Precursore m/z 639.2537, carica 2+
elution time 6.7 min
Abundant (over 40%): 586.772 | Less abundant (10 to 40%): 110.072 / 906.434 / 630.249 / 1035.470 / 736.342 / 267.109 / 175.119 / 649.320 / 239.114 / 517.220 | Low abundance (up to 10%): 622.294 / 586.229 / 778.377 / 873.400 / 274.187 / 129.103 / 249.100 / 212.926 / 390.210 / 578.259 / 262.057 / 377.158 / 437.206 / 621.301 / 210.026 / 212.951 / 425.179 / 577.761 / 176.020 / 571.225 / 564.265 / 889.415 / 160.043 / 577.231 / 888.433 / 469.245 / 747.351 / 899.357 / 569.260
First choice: EDC(+57.02)HSC(+57.02)VSQR
Match probability: 0.99
Chemical formula: C47H76N18O20S2
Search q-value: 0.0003
Taxon: Danio rerio
Neutral mass: 1276.493 Da
Annotated peaks: 175.119 is y1 +R | 390.210 is y3 +SQ | 736.342 is y6 +SC(+57.02)V | 873.400 is y7 +H | 437.206 is y7++ | 517.220 is y8++ +C(+57.02) | 630.249 is parent-H2O++ | 110.072 is Imm-H

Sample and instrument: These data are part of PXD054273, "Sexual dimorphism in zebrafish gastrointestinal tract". The biological material was derived from Danio rerio. Sample conditions: material: gastrointestinal tract. Proteolysis: trypsin. MS instrument: Q Exactive HF | fragmentation: HCD.